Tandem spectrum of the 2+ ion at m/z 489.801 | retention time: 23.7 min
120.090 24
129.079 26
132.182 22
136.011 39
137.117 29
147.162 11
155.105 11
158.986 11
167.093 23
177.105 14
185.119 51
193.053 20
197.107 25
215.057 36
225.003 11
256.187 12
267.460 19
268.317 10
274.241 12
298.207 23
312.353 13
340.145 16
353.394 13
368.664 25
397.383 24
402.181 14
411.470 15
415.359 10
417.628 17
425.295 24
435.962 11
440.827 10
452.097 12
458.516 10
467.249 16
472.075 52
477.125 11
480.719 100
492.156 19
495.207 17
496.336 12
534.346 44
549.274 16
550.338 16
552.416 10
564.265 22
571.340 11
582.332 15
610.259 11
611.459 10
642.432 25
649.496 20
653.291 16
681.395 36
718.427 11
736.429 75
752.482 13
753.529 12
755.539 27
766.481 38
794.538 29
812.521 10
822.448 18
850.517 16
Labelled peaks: 298.207: y2, 582.332: b5, 681.395: b6
Top hit: R[Label:13C(6)15N(4)]NSTIVLR[Label:13C(6)15N(4)]
How sure: weak
Neutral mass: 977.587 Da

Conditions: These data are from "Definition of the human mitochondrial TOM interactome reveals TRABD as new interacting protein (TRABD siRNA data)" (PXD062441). Taxonomy: Homo sapiens. Experimental condition: strain: HEK293 Flp-In T-REx; material: whole cell lysate; medium: SILAC DMEM high glucose with 10% dialyzed FBS; time: 72 h after siRNA transfection; silac mix: TRABD siRNA versus non-targeting siRNA. Cleavage enzyme: trypsin. Mass spectrometer Orbitrap Ascend, fragmentation HCD.